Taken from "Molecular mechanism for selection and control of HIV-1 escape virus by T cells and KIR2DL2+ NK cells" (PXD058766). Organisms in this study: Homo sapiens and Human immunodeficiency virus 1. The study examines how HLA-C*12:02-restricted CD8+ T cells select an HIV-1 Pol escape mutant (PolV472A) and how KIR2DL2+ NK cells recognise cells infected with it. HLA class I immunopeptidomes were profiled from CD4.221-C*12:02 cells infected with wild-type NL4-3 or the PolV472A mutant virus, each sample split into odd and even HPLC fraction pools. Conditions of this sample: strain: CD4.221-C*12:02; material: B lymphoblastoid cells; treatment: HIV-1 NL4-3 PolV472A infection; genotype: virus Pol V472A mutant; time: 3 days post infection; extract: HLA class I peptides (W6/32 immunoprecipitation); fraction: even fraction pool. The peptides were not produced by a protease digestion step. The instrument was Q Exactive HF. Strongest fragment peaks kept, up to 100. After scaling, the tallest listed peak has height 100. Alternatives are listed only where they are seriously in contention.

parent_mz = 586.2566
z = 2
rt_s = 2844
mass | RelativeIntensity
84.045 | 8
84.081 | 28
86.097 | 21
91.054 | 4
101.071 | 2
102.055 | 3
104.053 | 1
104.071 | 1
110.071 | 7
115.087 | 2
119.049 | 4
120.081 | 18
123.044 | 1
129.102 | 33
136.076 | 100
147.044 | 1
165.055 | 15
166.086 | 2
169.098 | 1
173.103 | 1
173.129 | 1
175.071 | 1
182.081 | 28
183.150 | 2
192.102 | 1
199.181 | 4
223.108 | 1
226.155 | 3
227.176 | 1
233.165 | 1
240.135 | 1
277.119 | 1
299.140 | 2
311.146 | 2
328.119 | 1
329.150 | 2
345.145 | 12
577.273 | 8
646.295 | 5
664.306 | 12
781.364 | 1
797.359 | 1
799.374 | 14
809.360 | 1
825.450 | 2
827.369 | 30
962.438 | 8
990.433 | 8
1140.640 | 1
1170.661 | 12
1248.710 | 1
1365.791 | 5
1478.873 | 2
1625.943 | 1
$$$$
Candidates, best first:
1) RAYADSYYY, almost certain, 99%
Modifications: none
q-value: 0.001
Species: Homo sapiens
Measured neutral mass: 1170.499 Da
Order not fixed by the main ion series: R1-D5
Assignments: imm. Y = 136.076, y1 = 182.081, y2 = 345.145, b5 = 577.273, b6-H2O = 646.295, b6 = 664.306, a7 = 799.374, b7-H2O = 809.360, b7 = 827.369, a8 = 962.438, b8 = 990.433